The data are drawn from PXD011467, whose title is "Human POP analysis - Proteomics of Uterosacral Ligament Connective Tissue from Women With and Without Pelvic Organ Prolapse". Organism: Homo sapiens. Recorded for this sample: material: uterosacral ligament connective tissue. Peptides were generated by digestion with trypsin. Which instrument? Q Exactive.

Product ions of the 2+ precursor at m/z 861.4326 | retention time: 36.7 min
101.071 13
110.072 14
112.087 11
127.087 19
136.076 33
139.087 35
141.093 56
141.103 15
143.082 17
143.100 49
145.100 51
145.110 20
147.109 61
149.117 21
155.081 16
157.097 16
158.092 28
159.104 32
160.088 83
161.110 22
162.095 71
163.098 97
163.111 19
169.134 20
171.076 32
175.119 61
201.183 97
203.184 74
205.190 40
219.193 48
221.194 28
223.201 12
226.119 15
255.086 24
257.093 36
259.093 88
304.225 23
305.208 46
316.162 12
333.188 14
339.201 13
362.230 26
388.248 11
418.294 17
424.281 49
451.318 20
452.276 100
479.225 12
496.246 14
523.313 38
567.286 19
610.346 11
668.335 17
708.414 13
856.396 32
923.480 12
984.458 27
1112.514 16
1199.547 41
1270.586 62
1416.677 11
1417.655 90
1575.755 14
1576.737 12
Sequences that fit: {"(+304.21)-FASQQGMTAYGTR": 0.99}
Elemental formula: C67[13C]7H116N21[15N]O23S | Calculated monoisotopic mass: 1720.8510 Da | Error: -0.2 ppm | Share of listed intensity explained: 29% | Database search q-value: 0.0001 | Protein: Calponin-1 (CNN1, P51911) | Position in protein: 173-185 | Organism: Homo sapiens | Stretches of unproven order: G11-T12
Peak annotations: y1 = 175.12; y3 = 333.19; y4 = 496.25; y5 = 567.29; y6 = 668.34; y8 = 856.40; y9 = 984.46; y10 = 1112.51; y11 = 1199.55; y12 = 1270.59; b1 = 452.28; b2 = 523.31; b3 = 610.35; b6 = 923.48; y1-17 = 158.09; y3-17 = 316.16; y4-17 = 479.23; a1 = 424.28; immonium Q = 101.07; immonium R-17 = 112.09; immonium Y = 136.08